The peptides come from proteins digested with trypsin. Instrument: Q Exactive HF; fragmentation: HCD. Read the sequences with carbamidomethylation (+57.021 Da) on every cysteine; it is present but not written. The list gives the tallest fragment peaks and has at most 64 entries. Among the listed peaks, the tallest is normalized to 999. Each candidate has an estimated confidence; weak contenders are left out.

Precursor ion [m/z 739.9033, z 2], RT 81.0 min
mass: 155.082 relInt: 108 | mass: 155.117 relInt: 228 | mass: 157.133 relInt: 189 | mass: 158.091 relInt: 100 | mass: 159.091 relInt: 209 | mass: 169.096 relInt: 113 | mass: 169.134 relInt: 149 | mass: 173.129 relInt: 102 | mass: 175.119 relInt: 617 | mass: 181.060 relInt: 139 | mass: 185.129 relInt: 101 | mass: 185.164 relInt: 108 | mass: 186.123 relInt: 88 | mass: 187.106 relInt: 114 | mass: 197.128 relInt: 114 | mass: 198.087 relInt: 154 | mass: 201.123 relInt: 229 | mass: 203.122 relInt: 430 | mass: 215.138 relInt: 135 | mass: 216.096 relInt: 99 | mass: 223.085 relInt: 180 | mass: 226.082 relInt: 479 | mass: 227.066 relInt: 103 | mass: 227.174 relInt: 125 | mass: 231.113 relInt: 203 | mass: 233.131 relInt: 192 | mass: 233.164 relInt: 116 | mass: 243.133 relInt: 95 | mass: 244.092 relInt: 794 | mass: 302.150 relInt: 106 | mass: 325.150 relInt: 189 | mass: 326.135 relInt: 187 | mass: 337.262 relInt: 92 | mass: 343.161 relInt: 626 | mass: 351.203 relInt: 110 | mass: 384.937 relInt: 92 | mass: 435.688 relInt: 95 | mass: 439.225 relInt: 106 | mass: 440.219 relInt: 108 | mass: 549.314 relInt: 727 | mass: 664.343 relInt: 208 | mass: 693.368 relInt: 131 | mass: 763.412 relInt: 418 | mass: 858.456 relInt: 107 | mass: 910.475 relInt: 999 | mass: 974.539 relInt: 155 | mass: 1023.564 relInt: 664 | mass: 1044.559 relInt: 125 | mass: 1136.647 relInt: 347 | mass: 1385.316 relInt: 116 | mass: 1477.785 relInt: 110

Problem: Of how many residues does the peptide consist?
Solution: Residue count: 12.

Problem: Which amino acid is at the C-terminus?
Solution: Arginine, i.e. R.

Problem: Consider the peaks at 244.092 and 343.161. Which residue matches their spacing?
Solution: They sit 99.069 apart, and that matches valine (V) (residue mass 99.068).

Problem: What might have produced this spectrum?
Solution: QDVLLFVDNIFR [0.99]

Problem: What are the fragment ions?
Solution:
m/z 158.091: y1-NH3
m/z 175.119: y1
m/z 216.096: a2
m/z 226.082: b2-H2O
m/z 227.066: b2-NH3
m/z 227.174: internal LL
m/z 244.092: b2
m/z 325.150: b3-H2O
m/z 326.135: b3-NH3
m/z 343.161: b3
m/z 549.314: y4
m/z 664.343: y5
m/z 763.412: y6
m/z 910.475: y7
m/z 1023.564: y8
m/z 1136.647: y9

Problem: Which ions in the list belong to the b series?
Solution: b2 and b3.

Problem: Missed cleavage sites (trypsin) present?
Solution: Zero.

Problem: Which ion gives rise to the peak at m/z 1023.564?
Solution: m/z 1023.564, ion y8, the last 8 residues (LFVDNIFR), charge 1+.